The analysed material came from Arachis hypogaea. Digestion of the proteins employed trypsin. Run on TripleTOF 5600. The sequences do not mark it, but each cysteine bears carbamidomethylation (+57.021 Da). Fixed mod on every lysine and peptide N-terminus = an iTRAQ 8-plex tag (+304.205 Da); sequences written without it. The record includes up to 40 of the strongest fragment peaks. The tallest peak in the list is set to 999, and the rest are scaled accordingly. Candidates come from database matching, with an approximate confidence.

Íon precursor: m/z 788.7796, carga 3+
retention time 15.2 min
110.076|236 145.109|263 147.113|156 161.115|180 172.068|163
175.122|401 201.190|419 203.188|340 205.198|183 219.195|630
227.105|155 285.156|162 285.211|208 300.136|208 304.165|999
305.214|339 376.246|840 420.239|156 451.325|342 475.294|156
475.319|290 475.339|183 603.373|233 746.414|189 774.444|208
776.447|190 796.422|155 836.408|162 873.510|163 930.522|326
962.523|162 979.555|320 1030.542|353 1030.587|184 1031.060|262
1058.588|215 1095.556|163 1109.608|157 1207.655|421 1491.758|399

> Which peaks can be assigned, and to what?
y1 (175.122), internal-VQG (285.156), y2 (304.165), whole tag (305.214), b1 (376.246), b2 (475.319), b3 (603.373), y10^2 (746.414), b5 (774.444), b6 (873.510), b7 (930.522), y5-NH3 (962.523), y5 (979.555), b8 (1058.588), y7 (1207.655)

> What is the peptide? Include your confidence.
{"AVQGNVGQVLDQKDER": "99%"}

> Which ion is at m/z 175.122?
m/z 175.122 corresponds to y1, i.e. the last residue (R), charge 1+.

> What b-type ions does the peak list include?
b1, b2, b3, b5, b6, b7 and b8.